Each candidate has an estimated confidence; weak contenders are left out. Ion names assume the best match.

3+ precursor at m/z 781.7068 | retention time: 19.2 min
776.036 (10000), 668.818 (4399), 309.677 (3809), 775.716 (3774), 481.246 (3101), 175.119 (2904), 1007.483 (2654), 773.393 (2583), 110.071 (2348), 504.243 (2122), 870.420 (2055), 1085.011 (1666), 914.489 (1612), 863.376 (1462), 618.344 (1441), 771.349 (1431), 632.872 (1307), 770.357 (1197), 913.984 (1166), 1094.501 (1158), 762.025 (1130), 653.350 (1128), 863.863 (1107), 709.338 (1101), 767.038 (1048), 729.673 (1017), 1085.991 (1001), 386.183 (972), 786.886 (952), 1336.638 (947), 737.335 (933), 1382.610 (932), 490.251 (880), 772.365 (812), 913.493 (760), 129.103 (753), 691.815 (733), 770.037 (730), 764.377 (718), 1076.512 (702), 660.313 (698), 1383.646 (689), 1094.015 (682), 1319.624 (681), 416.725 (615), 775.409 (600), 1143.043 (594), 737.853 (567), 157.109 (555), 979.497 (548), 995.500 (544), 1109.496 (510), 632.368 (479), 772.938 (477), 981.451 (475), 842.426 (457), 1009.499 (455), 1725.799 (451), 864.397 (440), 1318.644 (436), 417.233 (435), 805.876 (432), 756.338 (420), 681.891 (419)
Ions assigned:
175.119: y1 +R
618.344: y4 +WTR
309.677: y4++
416.725: y6++ +VD
481.246: y7++ +E
1076.512: y8 +D
1336.638: y10 +PY
668.818: y10++
737.335: y11++ +H
786.886: y12++ +V
1094.015: y17++
729.673: y17+++
771.349: b6
386.183: b6++
870.420: b7 +V
1007.483: b8 +H
504.243: b8++
1382.610: b11 +PYD
691.815: b11++
756.338: b12++ +E
805.876: b13++ +V
863.376: b14++ +D
1085.011: b17++ +WTR
157.109: y1-H2O
1318.644: y10-H2O
1319.624: y10-NH3
660.313: y10-NH3++
842.426: a7
775.716: precursor-H2O+++
776.036: precursor-NH3+++
110.071: immonium H
Proposed sequence: RFSHNEVHPYDEVDWTRR (0.99)
PTMs: none; Monoisotopic mass: 2342.0941 Da; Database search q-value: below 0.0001; From protein: Vitamin B12-dependent ribonucleotide reductase (Amuc_1970, B2UNR7); Position in protein: 35-52; Protein's organism: Akkermansia muciniphila; Stretches of unproven order: F2-E6, P9-Y10, W15-R17

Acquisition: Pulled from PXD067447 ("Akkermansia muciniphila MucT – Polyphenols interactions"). Sample from Akkermansia muciniphila ATCC BAA-835. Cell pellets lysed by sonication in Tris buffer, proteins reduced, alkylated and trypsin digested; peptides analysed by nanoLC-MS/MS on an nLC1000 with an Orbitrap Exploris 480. The sample: strain: MucT (ATCC BAA-835); material: cells; medium: basal medium; treatment: vehicle control; time: 12 h. Digestion protease: trypsin. The measurements used Orbitrap Exploris 480 as the mass spectrometer and HCD for fragmentation.